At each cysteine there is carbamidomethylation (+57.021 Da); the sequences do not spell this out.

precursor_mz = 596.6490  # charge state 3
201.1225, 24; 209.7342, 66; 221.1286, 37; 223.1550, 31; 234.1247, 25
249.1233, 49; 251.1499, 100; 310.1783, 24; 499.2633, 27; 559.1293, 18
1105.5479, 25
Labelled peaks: 310.1783 is y2 +YK, 1105.5479 is y9, 251.1499 is b2 +IH, 499.2633 is b4 +TF, 223.1550 is a2, 221.1286 is int TF-CO, 249.1233 is int TF
Putative peptide: IHTFIATSDIHLEYK - high
Molecular formula: C83H126N20O24; Intensity explained: 69%; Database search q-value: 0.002

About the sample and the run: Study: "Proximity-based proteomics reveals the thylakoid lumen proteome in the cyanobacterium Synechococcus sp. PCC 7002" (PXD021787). Species listed for the study: Synechococcus sp. and Picosynechococcus sp. PCC 7002. Experimental condition: strain: PCC 7002; material: cells; medium: A+ medium, 37 °C, continuous light; treatment: biotin-phenol 2.5 mM 30 min then H2O2 10 mM 1 min (APEX2 labelling); extract: streptavidin enrichment of biotinylated proteins, on-bead trypsin digest. Enzymatic digestion was performed using trypsin. The peptides were measured on Q Exactive HF-X. The peak lists were processed by MaxQuant, which moves fragments of known charge to their 1+ m/z.